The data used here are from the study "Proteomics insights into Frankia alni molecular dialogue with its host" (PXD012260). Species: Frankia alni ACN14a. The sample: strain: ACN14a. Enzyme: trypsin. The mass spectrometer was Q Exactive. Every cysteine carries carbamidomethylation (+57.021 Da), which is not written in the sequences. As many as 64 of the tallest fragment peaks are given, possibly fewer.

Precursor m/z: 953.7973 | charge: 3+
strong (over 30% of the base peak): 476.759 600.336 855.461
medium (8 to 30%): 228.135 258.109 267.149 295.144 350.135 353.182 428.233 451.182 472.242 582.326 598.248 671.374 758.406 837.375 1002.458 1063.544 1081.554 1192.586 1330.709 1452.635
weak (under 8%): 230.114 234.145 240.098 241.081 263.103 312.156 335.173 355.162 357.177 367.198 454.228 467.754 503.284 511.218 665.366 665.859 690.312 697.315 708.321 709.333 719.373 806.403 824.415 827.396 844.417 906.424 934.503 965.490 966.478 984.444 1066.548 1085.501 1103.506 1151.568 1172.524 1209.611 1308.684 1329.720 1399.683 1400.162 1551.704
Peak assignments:
228.14  int VQ
230.11  int QE-CO
234.15  y2
240.10  int QE-H2O
258.11  int QE
263.10  int FD
267.15  a2
295.14  b2
350.14  int SFD
353.18  int PPSA
355.16  int QEP
357.18  int VQE
367.20  int APPT
428.23  y9 2+
451.18  int FTDS
454.23  int VQEP
467.75  y10-H2O 2+
476.76  y10 2+
503.28  y5
511.22  b4
582.33  y6-H2O
598.25  b5
600.34  y6
671.37  y7
758.41  y8
837.38  b8-H2O
855.46  y9
934.50  y10-H2O
984.44  b9-H2O
1002.46  b9
1063.54  y11-H2O
1081.55  y11
1085.50  b10-H2O
1103.51  b10
1172.52  b11-H2O
1192.59  y12-NH3
1209.61  y12
1308.68  y13
1452.64  b13
1551.70  b14
First choice: FFTDSSGLFTSFDVVQEPPSAPPTASK (99%)
From protein: Aminopeptidase N (FRAAL1858, Q0RPM3); Residues whose order the peaks leave open: T3-D4, S6-F9, S11-D13, P23-A25, S26-K27